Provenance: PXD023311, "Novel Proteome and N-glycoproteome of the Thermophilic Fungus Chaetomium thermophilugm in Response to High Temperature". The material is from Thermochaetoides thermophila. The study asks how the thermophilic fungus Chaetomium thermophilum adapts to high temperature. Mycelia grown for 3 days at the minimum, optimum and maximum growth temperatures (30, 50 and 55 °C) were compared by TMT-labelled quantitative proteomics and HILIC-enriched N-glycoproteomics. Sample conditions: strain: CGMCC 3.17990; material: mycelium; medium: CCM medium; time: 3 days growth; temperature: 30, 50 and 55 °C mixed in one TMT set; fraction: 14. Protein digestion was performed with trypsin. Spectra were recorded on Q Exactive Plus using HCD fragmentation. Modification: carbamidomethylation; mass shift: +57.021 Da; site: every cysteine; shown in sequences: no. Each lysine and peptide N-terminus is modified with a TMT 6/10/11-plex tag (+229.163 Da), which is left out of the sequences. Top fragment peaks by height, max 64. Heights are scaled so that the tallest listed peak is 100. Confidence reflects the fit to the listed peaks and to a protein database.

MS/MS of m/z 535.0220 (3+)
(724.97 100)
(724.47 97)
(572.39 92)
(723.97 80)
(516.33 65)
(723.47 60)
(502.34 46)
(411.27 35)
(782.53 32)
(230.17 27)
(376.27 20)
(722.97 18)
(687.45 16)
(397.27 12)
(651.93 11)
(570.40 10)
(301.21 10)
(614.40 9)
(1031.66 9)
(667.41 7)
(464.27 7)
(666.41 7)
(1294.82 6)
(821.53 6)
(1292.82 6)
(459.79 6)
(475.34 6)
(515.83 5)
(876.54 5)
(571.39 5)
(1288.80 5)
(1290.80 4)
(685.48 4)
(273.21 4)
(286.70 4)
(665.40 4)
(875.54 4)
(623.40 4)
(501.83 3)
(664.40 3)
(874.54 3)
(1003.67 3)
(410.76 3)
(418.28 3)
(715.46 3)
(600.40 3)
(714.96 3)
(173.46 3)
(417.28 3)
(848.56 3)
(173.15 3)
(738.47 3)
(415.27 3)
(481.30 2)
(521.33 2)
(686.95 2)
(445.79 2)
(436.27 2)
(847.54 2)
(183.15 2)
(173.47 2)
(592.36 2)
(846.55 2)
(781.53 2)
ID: AYKPIPVK
Certainty: secure, 99%
Runners-up: none close
Mods: only the fixed ones | Theoretical neutral mass: 1602.0477 Da | Precursor mass error: -2.2 ppm | Explained intensity: 40% | Bonds covered: 7 of 7
Assignments: 230.17 -> cleaved tag | 273.21 -> a(1) | 286.70 -> y(3)^2 | 301.21 -> b(1) | 376.27 -> y(1) | 411.27 -> b(3)^2 | 436.27 -> a(2) | 459.79 -> b(4)^2 | 464.27 -> b(2) | 475.34 -> y(2) | 516.33 -> b(5)^2 | 570.40 -> y(6)^2 | 572.39 -> y(3) | 614.40 -> b(7)^2 | 651.93 -> y(7)^2 | 685.48 -> y(4) | 782.53 -> y(5) | 821.53 -> b(3) | 1003.67 -> a(5) | 1031.66 -> b(5)